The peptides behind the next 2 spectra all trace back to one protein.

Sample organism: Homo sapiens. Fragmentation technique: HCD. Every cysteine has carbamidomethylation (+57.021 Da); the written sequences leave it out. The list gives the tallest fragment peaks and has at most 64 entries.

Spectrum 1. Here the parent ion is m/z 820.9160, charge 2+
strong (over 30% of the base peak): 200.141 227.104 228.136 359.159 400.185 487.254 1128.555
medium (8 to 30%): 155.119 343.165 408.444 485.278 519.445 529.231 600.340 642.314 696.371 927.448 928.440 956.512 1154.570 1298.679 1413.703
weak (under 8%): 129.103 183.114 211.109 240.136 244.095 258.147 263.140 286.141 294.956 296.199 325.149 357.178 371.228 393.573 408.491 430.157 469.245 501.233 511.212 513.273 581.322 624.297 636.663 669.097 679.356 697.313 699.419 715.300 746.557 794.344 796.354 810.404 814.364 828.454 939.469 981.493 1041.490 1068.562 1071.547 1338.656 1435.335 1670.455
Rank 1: NIDGIGDQEVIKPEN - 99%
Fragment assignments:
y3 +PEN: 359.159
y4 +K: 487.254
y5 +I: 600.340
y6 +V: 699.419
y7 +E: 828.454
y8 +Q: 956.512
y9 +D: 1071.547
y10 +G: 1128.555
y12 +GI: 1298.679
y13 +D: 1413.703
b2 +NI: 228.136
b3 +D: 343.165
b4 +G: 400.185
b5 +I: 513.273
b10: 1041.490
b11 +I: 1154.570
y2-H2O: 244.095
y4-H2O: 469.245
y8-NH3: 939.469
b2-NH3: 211.109
b3-H2O: 325.149
b8-NH3: 796.354
a2: 200.141
a5: 485.278
int PE: 227.104
int IDG: 286.141
int QEV: 357.178
int GDQE: 430.157

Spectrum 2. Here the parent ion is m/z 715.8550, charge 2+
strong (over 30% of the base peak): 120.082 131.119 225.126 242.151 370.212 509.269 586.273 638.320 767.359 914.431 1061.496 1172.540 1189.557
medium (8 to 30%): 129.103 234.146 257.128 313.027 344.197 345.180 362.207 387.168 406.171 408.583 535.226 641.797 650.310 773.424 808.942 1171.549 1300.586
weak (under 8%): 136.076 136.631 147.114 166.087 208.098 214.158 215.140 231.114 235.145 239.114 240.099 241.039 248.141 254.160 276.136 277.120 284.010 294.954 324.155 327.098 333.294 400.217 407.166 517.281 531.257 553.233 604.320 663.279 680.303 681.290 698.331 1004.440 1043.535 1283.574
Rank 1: IQQFFEEFQSK - 99%
Fragment assignments:
y1 +K: 147.114
y2 +S: 234.146
y3 +Q: 362.207
y4 +F: 509.269
y5 +E: 638.320
y6 +E: 767.359
y7 +F: 914.431
y8 +F: 1061.496
y8^2: 531.257
y9 +Q: 1189.557
b2 +IQ: 242.151
b3 +Q: 370.212
b4 +F: 517.281
y1-H2O: 129.103
y3-H2O: 344.197
y3-NH3: 345.180
y9-H2O: 1171.549
y9-NH3: 1172.540
y9-H2O^2: 586.273
y10-NH3: 1300.586
y10-H2O^2: 650.310
b2-NH3: 225.126
a2: 214.158
int QF-CO: 248.141
int QQ: 257.128
int QF: 276.136
int FE: 277.120
int FFEE: 553.233
imm. F: 120.082

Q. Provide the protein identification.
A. Putative E3 ubiquitin-protein ligase UBR7 (UBR7, Q8N806).

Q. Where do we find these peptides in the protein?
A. NIDGIGDQEVIKPEN (214-228), IQQFFEEFQSK (402-412).

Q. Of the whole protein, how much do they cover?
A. In residues: 26 of 425, or 6%.